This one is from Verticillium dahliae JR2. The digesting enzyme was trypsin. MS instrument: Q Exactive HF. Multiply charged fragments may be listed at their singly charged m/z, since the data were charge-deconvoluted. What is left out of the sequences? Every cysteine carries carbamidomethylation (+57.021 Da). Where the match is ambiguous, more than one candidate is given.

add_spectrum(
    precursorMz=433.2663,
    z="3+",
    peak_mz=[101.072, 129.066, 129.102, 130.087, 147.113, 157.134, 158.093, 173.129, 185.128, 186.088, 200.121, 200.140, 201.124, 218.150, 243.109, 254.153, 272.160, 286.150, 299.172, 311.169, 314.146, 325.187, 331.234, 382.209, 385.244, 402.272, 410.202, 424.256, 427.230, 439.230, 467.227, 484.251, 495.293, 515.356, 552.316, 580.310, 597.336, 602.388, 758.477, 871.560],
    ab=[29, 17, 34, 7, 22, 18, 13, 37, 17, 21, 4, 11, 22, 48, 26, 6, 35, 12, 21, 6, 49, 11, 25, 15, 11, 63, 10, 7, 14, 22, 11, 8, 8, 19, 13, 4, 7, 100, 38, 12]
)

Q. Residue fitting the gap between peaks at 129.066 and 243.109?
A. Gap 114.043: asparagine (N), residue mass 114.043.

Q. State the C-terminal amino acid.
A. K = lysine.

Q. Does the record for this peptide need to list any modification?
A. None.

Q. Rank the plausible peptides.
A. GANAILGVSLAIAK (secure, 99%)

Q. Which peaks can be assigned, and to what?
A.
a(2) 101.072
b(2) 129.066
y(1)-H2O 129.102
y(1)-NH3 130.087
y(1) 147.113
AI-CO internal 157.134
AN-CO internal 158.093
AI internal 185.128
AN internal 186.088
y(2)-H2O 200.140
y(2)-NH3 201.124
y(2) 218.150
b(3) 243.109
SLA internal 272.160
a(4) 286.150
NAI internal 299.172
b(4) 314.146
y(3) 331.234
y(4)-NH3 385.244
y(4) 402.272
b(5)-NH3 410.202
b(5) 427.230
y(5) 515.356
b(7)-NH3 580.310
b(7) 597.336
y(6) 602.388
y(8) 758.477
y(9) 871.560

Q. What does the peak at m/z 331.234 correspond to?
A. m/z 331.234 represents y(3), namely the last 3 residues (IAK), charge 1+.

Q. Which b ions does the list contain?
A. b2, b3, b4, b5 and b7.